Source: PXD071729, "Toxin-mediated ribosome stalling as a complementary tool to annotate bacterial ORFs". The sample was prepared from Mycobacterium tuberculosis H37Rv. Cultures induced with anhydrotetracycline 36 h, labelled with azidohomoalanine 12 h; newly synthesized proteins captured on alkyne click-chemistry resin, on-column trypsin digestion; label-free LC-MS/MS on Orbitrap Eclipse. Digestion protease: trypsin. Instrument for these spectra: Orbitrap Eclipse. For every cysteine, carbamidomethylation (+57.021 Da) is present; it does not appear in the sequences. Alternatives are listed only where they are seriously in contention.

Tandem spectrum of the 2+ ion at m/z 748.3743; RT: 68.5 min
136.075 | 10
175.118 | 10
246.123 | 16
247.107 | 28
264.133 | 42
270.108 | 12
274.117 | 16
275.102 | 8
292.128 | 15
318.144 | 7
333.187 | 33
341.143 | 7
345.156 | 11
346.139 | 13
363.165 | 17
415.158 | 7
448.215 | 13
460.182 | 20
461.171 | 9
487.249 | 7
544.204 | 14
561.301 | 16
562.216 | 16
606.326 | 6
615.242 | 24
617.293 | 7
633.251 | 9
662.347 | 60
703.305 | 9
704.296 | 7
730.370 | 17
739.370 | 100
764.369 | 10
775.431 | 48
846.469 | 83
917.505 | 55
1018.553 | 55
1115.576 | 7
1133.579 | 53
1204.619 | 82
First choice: QYADTAALTLDSAR
Match confidence: confident
Close rivals: n/a
Mods: none | Bonds covered: 11 of 13 | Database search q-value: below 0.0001 | Source protein: Trehalose-2-sulfate acyltransferase PapA2 (papA2, P9WIK7) | Protein positions: 210-223 | Organism: Mycobacterium tuberculosis | Observed mass: 1494.734 Da | Order not fixed by the main ion series: Q1-Y2, S12-A13
Identified fragments:
136.075 | 10 <immonium Y>
175.118 | 10 <y1>
246.123 | 16 <unknown>
247.107 | 28 <unknown>
264.133 | 42 <a2>
270.108 | 12 <unknown>
274.117 | 16 <b2-H2O>
275.102 | 8 <b2-NH3>
292.128 | 15 <b2>
318.144 | 7 <unknown>
333.187 | 33 <y3>
341.143 | 7 <unknown>
345.156 | 11 <b3-H2O>
346.139 | 13 <b3-NH3>
363.165 | 17 <b3>
415.158 | 7 <unknown>
448.215 | 13 <y4>
460.182 | 20 <b4-H2O>
461.171 | 9 <b4-NH3>
487.249 | 7 <unknown>
544.204 | 14 <unknown>
561.301 | 16 <y5>
562.216 | 16 <b5-NH3>
606.326 | 6 <unknown>
615.242 | 24 <unknown>
617.293 | 7 <unknown>
633.251 | 9 <b6-NH3>
662.347 | 60 <y6>
703.305 | 9 <b7-H2O>
704.296 | 7 <b7-NH3>
730.370 | 17 <unknown>
739.370 | 100 <precursor-H2O++>
764.369 | 10 <unknown>
775.431 | 48 <y7>
846.469 | 83 <y8>
917.505 | 55 <y9>
1018.553 | 55 <y10>
1115.576 | 7 <y11-H2O>
1133.579 | 53 <y11>
1204.619 | 82 <y12>